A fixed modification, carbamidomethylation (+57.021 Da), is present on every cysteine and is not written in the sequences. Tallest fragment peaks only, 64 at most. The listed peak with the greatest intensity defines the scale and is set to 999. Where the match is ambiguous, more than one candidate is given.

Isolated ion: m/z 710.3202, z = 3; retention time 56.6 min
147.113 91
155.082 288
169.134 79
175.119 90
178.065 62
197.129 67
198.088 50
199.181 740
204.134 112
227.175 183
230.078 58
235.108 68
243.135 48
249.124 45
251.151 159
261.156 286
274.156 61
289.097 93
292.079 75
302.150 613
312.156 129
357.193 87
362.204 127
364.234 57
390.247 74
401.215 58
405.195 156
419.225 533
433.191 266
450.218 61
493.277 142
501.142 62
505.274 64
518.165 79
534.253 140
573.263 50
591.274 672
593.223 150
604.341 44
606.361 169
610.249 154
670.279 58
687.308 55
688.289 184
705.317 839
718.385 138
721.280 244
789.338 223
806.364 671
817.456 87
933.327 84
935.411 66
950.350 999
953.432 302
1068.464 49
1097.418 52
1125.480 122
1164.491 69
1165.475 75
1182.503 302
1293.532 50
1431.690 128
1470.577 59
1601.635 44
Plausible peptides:
  IIPGFMCQGGDFTNGDGTGGK (confidence 0.99)
Modified residues: only the fixed ones; Precursor mass error: +1.6 ppm; Backbone bonds with an ion: 15 of 20; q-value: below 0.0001; Protein: Peptidyl-prolyl cis-trans isomerase (Q26565); Location: 54-74; Taxon: Schistosoma mansoni; Measured neutral mass: 2127.939 Da
Ions assigned:
m/z 705.317: y8+
m/z 199.181: a2+
m/z 591.274: y7+
m/z 806.364: y9+
m/z 302.150: int PGF
m/z 419.225: y5+
m/z 953.432: y10+
m/z 1182.503: y13+
m/z 155.082: int PG
m/z 261.156: y3+
m/z 433.191: int PGFM
m/z 721.280: int PGFMCQ
m/z 789.338: y9-NH3+
m/z 688.289: y8-NH3+
m/z 227.175: b2+
m/z 593.223: int PGFMC
m/z 534.253: y6+
m/z 362.204: y4+
m/z 1125.480: y12+
m/z 204.134: y2+
m/z 289.097: int CQ
m/z 147.113: y1+
m/z 1165.475: y13-NH3+
m/z 292.079: int MC
m/z 1164.491: y13-H2O+
m/z 230.078: int GGD
m/z 401.215: y5-H2O+
m/z 687.308: y8-H2O+
m/z 573.263: y7-H2O+
m/z 1293.532: y14-NH3+
m/z 1068.464: y11+
m/z 249.124: int FT
m/z 1601.635: y16+
Likely co-fragmented peptide: LHLEIPVDPVYKPEDLCVNVDSKR/4 at m/z 709.63, with y1+ 175.119, b2+ 251.151, b3+ 364.234, y3+ 390.247, b4+ 493.277, y4+ 505.274, y5+ 604.341, b5+ 606.361, y6+ 718.385, y7+ 817.456, y12+ 1431.690

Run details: The sample material stems from Schistosoma mansoni. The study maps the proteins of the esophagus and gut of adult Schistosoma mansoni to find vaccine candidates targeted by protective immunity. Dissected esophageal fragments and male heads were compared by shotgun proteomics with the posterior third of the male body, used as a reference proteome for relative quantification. The sample: material: esophageal fragment; time: adult, 45 days after mouse infection. Proteins were cut into peptides with trypsin.